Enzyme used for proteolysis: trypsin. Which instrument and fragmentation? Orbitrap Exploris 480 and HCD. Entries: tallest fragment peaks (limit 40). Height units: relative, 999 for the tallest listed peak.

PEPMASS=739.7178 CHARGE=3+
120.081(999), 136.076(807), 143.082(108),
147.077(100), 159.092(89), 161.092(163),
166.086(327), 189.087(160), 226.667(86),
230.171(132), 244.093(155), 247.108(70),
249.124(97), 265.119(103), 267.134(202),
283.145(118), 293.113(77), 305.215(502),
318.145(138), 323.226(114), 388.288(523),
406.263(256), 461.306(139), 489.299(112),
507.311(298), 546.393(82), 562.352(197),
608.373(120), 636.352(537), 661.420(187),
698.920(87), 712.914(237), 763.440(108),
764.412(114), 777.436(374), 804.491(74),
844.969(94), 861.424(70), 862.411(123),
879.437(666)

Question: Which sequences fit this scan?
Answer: (tmtpro)-TTEQDLK(tmtpro)EYFSTF
Confidence: 0.99
Alternative assignments: none

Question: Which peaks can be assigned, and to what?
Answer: y1 at 166.086, y2 at 267.134, b1 at 406.263, b2 at 507.311, b3 at 636.352, b4 at 764.412, b5 at 879.437, b7²⁺ at 712.914, b8²⁺ at 777.436, y2-H2O at 249.124, b2-H2O at 489.299, b5-H2O at 861.424, b5-NH3 at 862.411, internal ST-CO at 161.092, internal ST at 189.087, internal QD at 244.093, internal EY-CO at 265.119, internal EY at 293.113, internal LK(tmtpro) at 546.393, internal K(tmtpro)E at 562.352, internal DLK(tmtpro) at 661.420, immonium F at 120.081, immonium Y at 136.076, tag ion at 305.215

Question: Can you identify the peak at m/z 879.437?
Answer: m/z 879.437, ion b5, the first 5 residues (TTEQD), charge 1+.

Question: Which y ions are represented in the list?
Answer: y1 and y2.

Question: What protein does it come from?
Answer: TAR DNA-binding protein 43 (TARDBP, Q13148), residues 115 to 127.